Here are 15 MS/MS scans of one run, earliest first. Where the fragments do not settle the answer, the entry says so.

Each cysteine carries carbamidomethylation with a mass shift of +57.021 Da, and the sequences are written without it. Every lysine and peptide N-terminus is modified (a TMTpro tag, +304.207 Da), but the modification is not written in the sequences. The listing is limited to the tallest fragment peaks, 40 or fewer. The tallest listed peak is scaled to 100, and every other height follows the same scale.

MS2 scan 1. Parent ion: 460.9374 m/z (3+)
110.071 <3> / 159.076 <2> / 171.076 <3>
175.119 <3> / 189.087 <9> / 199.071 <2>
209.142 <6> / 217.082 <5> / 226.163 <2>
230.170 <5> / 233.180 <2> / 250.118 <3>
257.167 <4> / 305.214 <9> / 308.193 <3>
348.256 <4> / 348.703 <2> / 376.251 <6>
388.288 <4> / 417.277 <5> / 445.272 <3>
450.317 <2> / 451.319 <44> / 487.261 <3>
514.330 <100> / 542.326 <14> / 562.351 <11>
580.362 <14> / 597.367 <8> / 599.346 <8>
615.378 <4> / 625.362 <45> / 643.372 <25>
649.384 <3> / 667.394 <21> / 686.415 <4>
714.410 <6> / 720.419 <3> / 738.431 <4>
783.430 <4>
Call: AS[Dehydrated]PTASEK (75%) or ASPT[Dehydrated]ASEK (10%)
The site of the modification is ambiguous.
From protein: G protein-regulated inducer of neurite outgrowth 1 (Gprin1, A0A8I6AJM0)
Species: Rattus norvegicus
Peak labels, assuming the first:
514.330: a3
625.362: b4-H2O
451.319: y1
643.372: b4
667.394: y3
580.362: y2
542.326: b3
562.351: y2-H2O
189.087: SE-CO internal
305.214: tag ion
376.251: b1
714.410: b5
217.082: SE internal
417.277: a2
348.256: a1
738.431: y4
686.415: a5
615.378: a4
783.430: b6-H2O
445.272: b2
720.419: y4-H2O
649.384: y3-H2O
159.076: AS internal
226.163: y1++
199.071: SE-H2O internal

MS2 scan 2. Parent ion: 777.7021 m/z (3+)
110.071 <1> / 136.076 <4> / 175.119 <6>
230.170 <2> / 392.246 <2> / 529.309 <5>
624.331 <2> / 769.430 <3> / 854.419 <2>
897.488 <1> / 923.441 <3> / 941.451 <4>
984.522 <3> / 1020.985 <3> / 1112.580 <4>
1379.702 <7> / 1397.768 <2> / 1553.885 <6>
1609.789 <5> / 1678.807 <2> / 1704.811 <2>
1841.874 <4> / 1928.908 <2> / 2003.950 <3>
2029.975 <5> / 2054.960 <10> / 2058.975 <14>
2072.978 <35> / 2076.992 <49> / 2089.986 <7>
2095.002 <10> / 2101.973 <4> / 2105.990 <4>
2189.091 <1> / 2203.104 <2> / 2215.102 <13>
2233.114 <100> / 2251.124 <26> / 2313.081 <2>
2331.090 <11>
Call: SYS[Phospho]TESYGASQTRPVSAR (80%) or SYST[Phospho]ESYGASQTRPVSAR (5%) or something else (15%)
The site of the modification is ambiguous.
Peak labels, assuming the first:
2331.090: precursor
1379.702: y13
175.119: y1
529.309: y5
1609.789: y15
136.076: imm(Y)
1112.580: y11-NH3
1841.874: y17-H3PO4
941.451: b6-H3PO4
984.522: y9-NH3
769.430: y7-NH3
1678.807: y16-H3PO4
624.331: b3-H3PO4
1704.811: b13-H3PO4
854.419: b5-H3PO4
392.246: b1
897.488: y8-NH3

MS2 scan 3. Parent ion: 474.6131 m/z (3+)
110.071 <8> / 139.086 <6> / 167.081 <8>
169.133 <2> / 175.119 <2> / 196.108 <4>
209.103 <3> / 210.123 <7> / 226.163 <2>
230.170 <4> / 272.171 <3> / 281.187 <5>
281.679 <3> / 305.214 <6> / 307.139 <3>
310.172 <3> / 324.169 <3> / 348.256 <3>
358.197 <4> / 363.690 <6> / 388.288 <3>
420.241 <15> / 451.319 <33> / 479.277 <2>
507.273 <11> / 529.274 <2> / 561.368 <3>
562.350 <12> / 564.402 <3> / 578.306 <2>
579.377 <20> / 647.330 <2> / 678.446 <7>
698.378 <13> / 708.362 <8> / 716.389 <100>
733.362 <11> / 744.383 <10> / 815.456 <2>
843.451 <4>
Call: DSAS[Dehydrated]PVQK (90%)
Elemental formula: C50[13C]14H106N12[15N]4O19
Theoretical neutral mass: 1420.8171 Da
Matched intensity: 67%
Backbone bonds with an ion: 7 of 7
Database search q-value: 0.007
From protein: Treacle ribosome biogenesis factor 1 (Tcof1, D4A206)
Species: Rattus norvegicus
Peak labels:
716.389: a5
451.319: y1
579.377: y2
420.241: b1
562.350: y2-NH3
507.273: b2
744.383: b5
678.446: y3
305.214: tag ion
843.451: b6
561.368: y2-H2O
281.679: y2-NH3++
578.306: b3
815.456: a6
226.163: y1++
647.330: b4
479.277: a2

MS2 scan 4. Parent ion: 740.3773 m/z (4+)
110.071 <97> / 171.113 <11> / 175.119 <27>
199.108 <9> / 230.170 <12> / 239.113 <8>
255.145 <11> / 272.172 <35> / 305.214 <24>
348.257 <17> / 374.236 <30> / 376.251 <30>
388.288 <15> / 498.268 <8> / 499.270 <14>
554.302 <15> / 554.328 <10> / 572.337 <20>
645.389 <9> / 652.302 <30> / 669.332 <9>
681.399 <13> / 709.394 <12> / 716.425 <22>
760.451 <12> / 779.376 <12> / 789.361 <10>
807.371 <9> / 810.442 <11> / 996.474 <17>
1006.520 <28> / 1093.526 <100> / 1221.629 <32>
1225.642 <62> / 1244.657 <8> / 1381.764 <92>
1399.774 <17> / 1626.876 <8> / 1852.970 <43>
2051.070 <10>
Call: S[Phospho]PTHTPTPETKPPTEDELHR (99%)
Elemental formula: C113[13C]14H203N30[15N]4O44P
Theoretical neutral mass: 2957.4781 Da
Matched intensity: 51%
Backbone bonds with an ion: 9 of 19
From protein: Regulator of G-protein signaling 7 (Rgs7, P49803)
Species: Rattus norvegicus
Peak labels:
1093.526: y9
110.071: imm(H)
1852.970: y13
652.302: b3-H2O
175.119: y1
305.214: tag ion
572.337: b3-H3PO4
996.474: y8
554.302: y4
760.451: PETK internal
709.394: b4-H3PO4
779.376: a4
810.442: b5-H3PO4
171.113: PT-CO internal
789.361: b4-H2O
2051.070: y15
807.371: b4
199.108: PT internal
669.332: y5
239.113: TH internal
1626.876: y11

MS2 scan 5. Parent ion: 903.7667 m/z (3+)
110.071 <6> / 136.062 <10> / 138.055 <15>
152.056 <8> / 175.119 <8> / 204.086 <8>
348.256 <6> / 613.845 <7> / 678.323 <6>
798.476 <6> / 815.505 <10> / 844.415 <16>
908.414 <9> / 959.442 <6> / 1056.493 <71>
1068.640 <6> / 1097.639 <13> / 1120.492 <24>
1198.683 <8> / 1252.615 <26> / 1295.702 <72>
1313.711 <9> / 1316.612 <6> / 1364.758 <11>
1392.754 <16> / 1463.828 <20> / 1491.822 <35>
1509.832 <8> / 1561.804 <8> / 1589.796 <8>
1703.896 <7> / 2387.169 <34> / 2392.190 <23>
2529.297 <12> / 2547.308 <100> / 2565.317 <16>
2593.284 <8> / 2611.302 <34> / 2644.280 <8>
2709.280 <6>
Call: RVPSAPGQES[Phospho]PVPDTESTAPM[Oxidation]R (85%) or something else (15%)
Elemental formula: C104[13C]7H183N30[15N]2O42PS
Theoretical neutral mass: 2708.2802 Da
Matched intensity: 51%
Backbone bonds with an ion: 8 of 21
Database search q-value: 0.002
Peak labels:
1295.702: b10-H3PO4
1056.493: y10-CH4SO
1491.822: b12-H3PO4
1252.615: y12-CH4SO
1120.492: y10
844.415: y8-CH4SO
1392.754: b11-H3PO4
1097.639: b8
815.505: b5
908.414: y8
1589.796: b12
1561.804: a12
175.119: y1
613.845: b9++
1703.896: b14-H3PO4
2709.280: precursor
1316.612: y12
959.442: y9-CH4SO
798.476: b5-NH3
678.323: y6

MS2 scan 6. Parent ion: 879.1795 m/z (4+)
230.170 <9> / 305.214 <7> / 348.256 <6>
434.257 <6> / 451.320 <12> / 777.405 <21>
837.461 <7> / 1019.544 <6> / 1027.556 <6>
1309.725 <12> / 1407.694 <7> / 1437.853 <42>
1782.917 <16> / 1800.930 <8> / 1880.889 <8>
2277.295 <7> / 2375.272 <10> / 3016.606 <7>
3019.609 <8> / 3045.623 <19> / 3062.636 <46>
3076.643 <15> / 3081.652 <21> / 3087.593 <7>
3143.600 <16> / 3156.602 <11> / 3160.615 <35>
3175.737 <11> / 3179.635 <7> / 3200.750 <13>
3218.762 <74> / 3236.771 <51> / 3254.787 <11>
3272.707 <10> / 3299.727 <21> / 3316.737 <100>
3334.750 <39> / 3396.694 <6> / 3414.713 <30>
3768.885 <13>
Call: ENSAAPS[Phospho]PIRPHS[Phospho]TS[Phospho]PAKEEQK (65%) or ENSAAPS[Phospho]PIRPHST[Phospho]S[Phospho]PAKEEQK (20%) or something else (15%)
The site of the modification is ambiguous.
From protein: Paralemmin-1 (Palm, Q920Q0)
Species: Rattus norvegicus
Peak labels, assuming the first:
1437.853: y7
777.405: b5
451.320: y1
1309.725: b10-H3PO4
2375.272: y15-H3PO4
837.461: y4
1407.694: b10
305.214: tag ion
434.257: b1

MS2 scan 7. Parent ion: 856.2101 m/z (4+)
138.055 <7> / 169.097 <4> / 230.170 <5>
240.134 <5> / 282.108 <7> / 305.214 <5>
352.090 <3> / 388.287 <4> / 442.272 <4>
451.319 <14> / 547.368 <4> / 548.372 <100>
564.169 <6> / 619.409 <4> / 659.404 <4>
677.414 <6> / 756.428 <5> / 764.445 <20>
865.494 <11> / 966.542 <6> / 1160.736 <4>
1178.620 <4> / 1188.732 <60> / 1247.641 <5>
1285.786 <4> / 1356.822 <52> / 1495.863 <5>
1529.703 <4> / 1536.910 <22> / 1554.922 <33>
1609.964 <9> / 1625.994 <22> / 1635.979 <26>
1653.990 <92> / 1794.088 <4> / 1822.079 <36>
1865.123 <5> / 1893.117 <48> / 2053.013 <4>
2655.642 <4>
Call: HSNLKPAPTVPAAPSS[Phospho]PDTTSEPK (90%) or HSNLKPAPTVPAAPS[Phospho]SPDTTSEPK (5%)
The site of the modification is ambiguous.
Elemental formula: C129[13C]21H245N32[15N]6O49P
Theoretical neutral mass: 3420.8112 Da
Matched intensity: 92%
Backbone bonds with an ion: 16 of 23
From protein: Cell cycle exit and neuronal differentiation protein 1 (Cend1, Q5FVI4)
Species: Rattus norvegicus
Peak labels, assuming the first:
548.372: y2
1653.990: b10
1188.732: b5
1356.822: b7
1893.117: b13
1822.079: b12
1554.922: b9
1635.979: b10-H2O
1625.994: a10
1536.910: b9-H2O
764.445: y4
451.319: y1
865.494: y5
677.414: y3
966.542: y6
564.169: PSS[Phospho]PD internal
305.214: tag ion
1247.641: y9-H3PO4
240.134: PAA internal
1865.123: a13
756.428: b4
1160.736: a5
442.272: b1
1529.703: y11
659.404: y3-H2O
169.097: PA internal
1794.088: a12
1178.620: y8
1285.786: b6
352.090: PSS[Phospho] internal

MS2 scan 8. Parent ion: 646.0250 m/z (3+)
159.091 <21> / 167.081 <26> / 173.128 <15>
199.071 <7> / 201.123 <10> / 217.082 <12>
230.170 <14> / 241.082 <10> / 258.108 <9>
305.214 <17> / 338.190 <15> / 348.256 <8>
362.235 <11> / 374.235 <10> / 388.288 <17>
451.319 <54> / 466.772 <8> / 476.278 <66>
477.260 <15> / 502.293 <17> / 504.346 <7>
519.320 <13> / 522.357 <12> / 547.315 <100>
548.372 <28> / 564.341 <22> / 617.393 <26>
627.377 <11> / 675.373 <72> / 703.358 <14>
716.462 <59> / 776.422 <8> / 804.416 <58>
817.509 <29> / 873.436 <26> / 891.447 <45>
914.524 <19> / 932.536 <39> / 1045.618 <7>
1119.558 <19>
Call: GNAQESLDTVS[Dehydrated]PK (90%)
Elemental formula: C71[13C]14H140N18[15N]4O28
Theoretical neutral mass: 1935.0559 Da
Matched intensity: 80%
Backbone bonds with an ion: 12 of 12
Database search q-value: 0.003
From protein: Microtubule-associated protein 2 (Map2, P15146)
Species: Rattus norvegicus
Peak labels:
547.315: b3
675.373: b4
476.278: b2
716.462: y4
804.416: b5
451.319: y1
891.447: b6
932.536: y6
817.509: y5
548.372: y2
167.081: S[Dehydrated]P internal
617.393: y3
873.436: b6-H2O
1119.558: b8
914.524: y6-H2O
305.214: tag ion
173.128: SL-CO internal
519.320: a3
217.082: ES internal
362.235: b1
201.123: SL internal
258.108: QE internal
776.422: a5
466.772: y6++
199.071: ES-H2O internal
1045.618: y7

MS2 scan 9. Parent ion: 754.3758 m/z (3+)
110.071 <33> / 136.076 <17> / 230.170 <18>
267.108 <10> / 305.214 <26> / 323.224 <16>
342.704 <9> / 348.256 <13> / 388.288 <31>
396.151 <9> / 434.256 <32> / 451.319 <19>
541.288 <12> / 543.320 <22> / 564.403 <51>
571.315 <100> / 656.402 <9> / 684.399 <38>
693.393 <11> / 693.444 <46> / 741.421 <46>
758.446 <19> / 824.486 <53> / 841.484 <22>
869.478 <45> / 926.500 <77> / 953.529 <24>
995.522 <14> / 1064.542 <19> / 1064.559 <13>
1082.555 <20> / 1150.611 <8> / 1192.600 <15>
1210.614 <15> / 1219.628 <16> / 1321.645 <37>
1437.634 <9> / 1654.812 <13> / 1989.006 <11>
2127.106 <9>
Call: EHLGQGSS[Phospho]QEMEKL (70%) or EHLGQGS[Phospho]SQEMEKL (25%)
The site of the modification is ambiguous.
From protein: Secretogranin-2 (Scg2, P10362)
Species: Rattus norvegicus
Peak labels, assuming the first:
571.315: b2
926.500: b6
824.486: y4
564.403: y2
741.421: b4
693.444: y3
869.478: b5
684.399: b3
110.071: imm(H)
434.256: b1
305.214: tag ion
953.529: y5
543.320: a2
841.484: a5
1082.555: b8-H3PO4
1210.614: b9-H3PO4
995.522: b7-H2O
1064.559: y6-NH3
693.393: MEK internal
656.402: a3
342.704: b3++
1437.634: b10
1150.611: y7-H3PO4

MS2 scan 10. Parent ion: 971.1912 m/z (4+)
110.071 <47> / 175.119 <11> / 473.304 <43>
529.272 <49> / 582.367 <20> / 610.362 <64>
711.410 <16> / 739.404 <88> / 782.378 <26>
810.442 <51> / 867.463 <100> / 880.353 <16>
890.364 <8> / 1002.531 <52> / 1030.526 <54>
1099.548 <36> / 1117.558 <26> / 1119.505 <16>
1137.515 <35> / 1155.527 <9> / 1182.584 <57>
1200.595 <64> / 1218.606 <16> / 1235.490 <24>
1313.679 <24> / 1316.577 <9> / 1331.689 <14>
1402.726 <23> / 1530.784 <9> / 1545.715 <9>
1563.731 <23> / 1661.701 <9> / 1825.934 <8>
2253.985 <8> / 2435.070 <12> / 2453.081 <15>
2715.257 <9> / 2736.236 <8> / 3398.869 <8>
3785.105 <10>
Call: PAHEAGYSTLAQSYTSDHPSELPEEPSS[Phospho]PQER (85%) or PAHEAGYSTLAQSYTSDHPSELPEEPS[Phospho]SPQER (15%)
The site of the modification is ambiguous.
Elemental formula: C157[13C]7H247N42[15N]2O63P
Theoretical neutral mass: 3880.7390 Da
Matched intensity: 86%
Backbone bonds with an ion: 16 of 31
From protein: Microtubule-associated protein 2 (Map2, P15146)
Species: Rattus norvegicus
Peak labels, assuming the first:
867.463: b6
739.404: b4
1200.595: b9-H2O
610.362: b3
1030.526: b7
1002.531: a7
810.442: b5
529.272: y4
110.071: imm(H)
473.304: b2
1099.548: b8-H2O
1137.515: y10-H3PO4
1117.558: b8
782.378: y7-H3PO4
1235.490: y10
1313.679: b10-H2O
1402.726: b11
1563.731: y14-H3PO4
582.367: a3
1218.606: b9
880.353: y7
711.410: a4
2453.081: y22-H3PO4
1331.689: b10
175.119: y1
1661.701: y14
1530.784: b12
2253.985: y20-H3PO4

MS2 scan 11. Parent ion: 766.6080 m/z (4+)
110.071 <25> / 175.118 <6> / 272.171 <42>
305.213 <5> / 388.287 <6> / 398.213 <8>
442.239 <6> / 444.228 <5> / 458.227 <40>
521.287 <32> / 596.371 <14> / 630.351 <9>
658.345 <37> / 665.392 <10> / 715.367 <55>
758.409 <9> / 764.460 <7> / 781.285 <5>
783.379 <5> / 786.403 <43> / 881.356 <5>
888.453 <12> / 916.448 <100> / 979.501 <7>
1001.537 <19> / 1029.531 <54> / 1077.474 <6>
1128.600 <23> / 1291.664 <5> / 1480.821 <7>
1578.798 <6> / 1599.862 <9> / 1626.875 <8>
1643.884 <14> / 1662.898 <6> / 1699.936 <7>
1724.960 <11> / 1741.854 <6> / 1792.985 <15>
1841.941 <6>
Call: TDHGAEIVYKS[Phospho]PVVS[Phospho]GDTS[Phospho]PR (65%) or TDHGAEIVY[Phospho]KSPVVS[Phospho]GDTS[Phospho]PR (10%) or TDHGAEIVYKS[Phospho]PVVS[Phospho]GDT[Phospho]SPR (5%) or something else (20%)
The site of the modification is ambiguous.
Peak labels, assuming the first:
715.367: b4
786.403: b5
272.171: y2
458.227: b6++
658.345: b3
521.287: b2
110.071: imm(H)
596.371: YK internal
758.409: a5
630.351: a3
442.239: y4-H3PO4
175.118: y1
305.213: tag ion
781.285: y7-H3PO4

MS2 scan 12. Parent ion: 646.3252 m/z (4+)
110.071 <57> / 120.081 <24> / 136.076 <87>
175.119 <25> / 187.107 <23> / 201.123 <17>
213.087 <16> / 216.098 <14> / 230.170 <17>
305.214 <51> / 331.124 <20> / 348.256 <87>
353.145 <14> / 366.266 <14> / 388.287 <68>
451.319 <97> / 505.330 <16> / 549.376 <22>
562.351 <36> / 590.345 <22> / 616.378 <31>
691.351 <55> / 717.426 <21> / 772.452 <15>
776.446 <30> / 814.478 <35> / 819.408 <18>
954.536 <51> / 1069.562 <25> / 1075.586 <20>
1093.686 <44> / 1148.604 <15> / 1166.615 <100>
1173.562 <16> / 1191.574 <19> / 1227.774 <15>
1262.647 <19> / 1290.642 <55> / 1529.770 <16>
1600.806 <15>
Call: SIPTS[Phospho]PSHVPAAAYQGFSPQR (70%) or SIPT[Phospho]SPSHVPAAAYQGFSPQR (10%) or something else (20%)
The site of the modification is ambiguous.
Peak labels, assuming the first:
136.076: imm(Y)
110.071: imm(H)
1290.642: b9
691.351: y6
305.214: tag ion
175.119: y1
120.081: imm(F)
1262.647: a9
1191.574: b8
819.408: y7
505.330: b2
1173.562: b8-H2O
1529.770: b12
1600.806: b13
772.452: b5-H3PO4

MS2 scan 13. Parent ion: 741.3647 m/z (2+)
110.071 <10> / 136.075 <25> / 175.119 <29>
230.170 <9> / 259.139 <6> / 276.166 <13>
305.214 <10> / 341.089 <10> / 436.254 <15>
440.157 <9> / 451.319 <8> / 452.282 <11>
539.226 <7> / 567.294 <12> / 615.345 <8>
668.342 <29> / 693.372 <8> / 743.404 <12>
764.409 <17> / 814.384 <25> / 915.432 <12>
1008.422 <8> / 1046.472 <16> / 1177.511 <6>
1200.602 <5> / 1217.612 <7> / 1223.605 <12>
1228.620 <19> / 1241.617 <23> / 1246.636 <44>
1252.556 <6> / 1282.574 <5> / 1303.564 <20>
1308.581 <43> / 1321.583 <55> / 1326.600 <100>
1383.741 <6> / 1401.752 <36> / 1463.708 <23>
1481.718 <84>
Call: MMTPY[Phospho]VVTR (99%)
Elemental formula: C56[13C]7H106N13[15N]2O19PS2
Theoretical neutral mass: 1480.7144 Da
Matched intensity: 37%
Backbone bonds with an ion: 6 of 8
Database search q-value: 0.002
Peak labels:
1481.718: precursor
175.119: y1
668.342: b3
136.075: imm(Y)
814.384: y6
1046.472: y8
436.254: b1
276.166: y2
915.432: y7
567.294: b2
305.214: tag ion
440.157: PY[Phospho]V internal
1008.422: b5
539.226: PY[Phospho]VV internal
259.139: y2-NH3

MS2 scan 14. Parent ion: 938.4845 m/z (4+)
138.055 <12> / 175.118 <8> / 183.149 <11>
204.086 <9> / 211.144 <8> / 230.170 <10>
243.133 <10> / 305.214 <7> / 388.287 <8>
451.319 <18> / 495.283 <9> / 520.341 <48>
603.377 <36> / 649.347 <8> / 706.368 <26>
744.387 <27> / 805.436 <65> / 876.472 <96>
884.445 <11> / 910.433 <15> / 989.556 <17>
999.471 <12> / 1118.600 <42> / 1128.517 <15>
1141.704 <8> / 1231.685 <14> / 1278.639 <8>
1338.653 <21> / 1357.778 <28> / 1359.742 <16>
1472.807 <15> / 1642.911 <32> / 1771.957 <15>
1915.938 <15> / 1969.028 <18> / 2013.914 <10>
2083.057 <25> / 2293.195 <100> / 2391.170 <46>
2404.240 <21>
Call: TQDGVALEIQPLN[Deamidated]S[Phospho]QEGLDSEEKEK (60%) or TQDGVALEIQPLNS[Phospho]QEGLDSEEKEK with an M+1 precursor (25%) or something else (15%)
The extra dalton could be deamidation or an isotope peak.
Peak labels, assuming the first:
876.472: b6
805.436: b5
1118.600: b8
1642.911: y9
1357.778: y6
706.368: b4
1969.028: y12-H3PO4
451.319: y1
989.556: b7
1359.742: b10
1771.957: y10
1472.807: y7
1231.685: b9
183.149: PL-CO internal
243.133: LE internal
649.347: b3
1141.704: y4
211.144: PL internal
305.214: tag ion

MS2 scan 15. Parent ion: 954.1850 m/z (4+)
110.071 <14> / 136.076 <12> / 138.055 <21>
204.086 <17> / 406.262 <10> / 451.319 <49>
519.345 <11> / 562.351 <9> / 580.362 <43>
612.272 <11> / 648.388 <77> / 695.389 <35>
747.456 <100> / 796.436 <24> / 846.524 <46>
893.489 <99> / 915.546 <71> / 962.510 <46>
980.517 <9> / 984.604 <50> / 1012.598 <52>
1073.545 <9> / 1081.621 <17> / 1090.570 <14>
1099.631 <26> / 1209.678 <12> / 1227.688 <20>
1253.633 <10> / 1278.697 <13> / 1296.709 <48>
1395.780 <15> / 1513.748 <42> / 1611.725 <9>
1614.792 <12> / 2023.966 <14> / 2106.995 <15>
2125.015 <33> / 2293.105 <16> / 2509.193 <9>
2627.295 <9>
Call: TLEVVS[Phospho]PS[Phospho]QSVTGSAGHTPYYQS[Phospho]PTDEK (99%)
Elemental formula: C144[13C]14H250N35[15N]4O63P3
Theoretical neutral mass: 3812.7122 Da
Matched intensity: 72%
Backbone bonds with an ion: 11 of 27
From protein: Microtubule-associated protein 1B (Map1b, P15205)
Species: Rattus norvegicus
Peak labels:
747.456: b4
893.489: y5
648.388: b3
915.546: b6-H3PO4
1012.598: b7-H3PO4
451.319: y1
962.510: y6-H3PO4
846.524: b5
580.362: y2
1513.748: y10-H3PO4
695.389: y3
2125.015: y17-H3PO4
796.436: y4
1090.570: y7-H3PO4
110.071: imm(H)
2023.966: y16-H3PO4
1614.792: y11-H3PO4
136.076: imm(Y)
519.345: b2
1253.633: y8-H3PO4
406.262: b1
562.351: y2-H2O
1611.725: y10

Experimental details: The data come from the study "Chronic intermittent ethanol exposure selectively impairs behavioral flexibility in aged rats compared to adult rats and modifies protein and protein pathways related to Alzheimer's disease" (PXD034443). Derived from Rattus norvegicus. Recorded for this sample: material: hippocampus; time: aged (70 weeks old at start); extract: phosphopeptide enrichment; tmt mix: ethanol gavage and water gavage rats; fraction: 4. Digestion of the proteins employed trypsin. Run on Q Exactive HF.